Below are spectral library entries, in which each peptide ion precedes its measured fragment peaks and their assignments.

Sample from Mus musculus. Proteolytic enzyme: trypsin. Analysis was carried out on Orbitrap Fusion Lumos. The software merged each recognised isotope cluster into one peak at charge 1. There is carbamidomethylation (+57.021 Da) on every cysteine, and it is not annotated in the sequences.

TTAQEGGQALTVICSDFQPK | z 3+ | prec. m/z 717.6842
110.0709 / 3;
120.0806 / 5 <imm. F>;
129.1021 / 13 <y1-H2O>;
136.0754 / 7;
159.0912 / 4;
173.0914 / 2;
175.1182 / 4;
197.1279 / 2;
203.1017 / 3 <b2>;
240.1333 / 2;
244.1650 / 10 <y2>;
256.1279 / 3 <b3-H2O>;
288.2024 / 5;
298.1388 / 7;
341.1812 / 5;
369.1758 / 6;
411.2218 / 3;
519.2902 / 3 <y4>;
529.7573 / 3;
533.7431 / 4;
541.3436 / 5;
571.2542 / 5;
626.4330 / 2;
634.3175 / 3 <y5>;
638.2225 / 2;
654.4286 / 8;
690.3311 / 4;
696.1783 / 2;
696.3718 / 3;
696.5772 / 2;
707.3652 / 2;
721.3492 / 16 <y6>;
773.3393 / 5 <b8>;
782.5219 / 5;
786.6533 / 3;
808.3946 / 2;
808.6455 / 3;
826.3644 / 3 <b9-H2O>;
841.4136 / 7;
844.3762 / 11 <b9>;
849.4131 / 2;
866.4199 / 3 <y16-H2O^2>;
881.3792 / 35 <y7>;
927.5724 / 3;
942.4659 / 11;
945.5853 / 5;
957.4667 / 2 <b10>;
994.4632 / 37 <y8>;
1040.4979 / 26 <b11-H2O>;
1058.5084 / 4 <b11>;
1066.4810 / 22;
1079.5210 / 6;
1093.5334 / 11 <y9>;
1108.5715 / 7;
1139.5649 / 11 <b12-H2O>;
1194.5786 / 16 <y10>;
1416.7037 / 5;
1516.7469 / 3;
1740.8619 / 19;
1784.8337 / 4;
1872.8835 / 20;
2087.0823 / 6;
2096.5757 / 17;
2149.0933 / 100
ID confidence: high

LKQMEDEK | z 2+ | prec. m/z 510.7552
129.1023 / 26 <y1-H2O>;
147.1128 / 2 <y1>;
197.1647 / 1;
225.1596 / 1 <b2-NH3>;
240.1340 / 1;
242.1860 / 8 <b2>;
258.1446 / 7 <y2-H2O>;
276.1551 / 12 <y2>;
370.2445 / 4 <b3>;
391.1820 / 2 <y3>;
504.1757 / 2 <int. QMED>;
520.2245 / 3 <y4>;
630.3268 / 1 <b5>;
632.2699 / 2;
651.2652 / 11 <y5>;
728.3293 / 1 <b6-NH3>;
745.3549 / 13 <b6>;
761.3131 / 7 <y6-H2O>;
762.2979 / 15 <y6-NH3>;
779.3237 / 42 <y6>;
874.3956 / 2 <b7>;
890.3926 / 2 <y7-NH3>;
892.4042 / 1;
907.4179 / 22 <y7>;
916.4069 / 1;
937.4440 / 1;
1001.4380 / 2;
1003.4809 / 5;
1020.5023 / 100 <parent>
ID confidence: high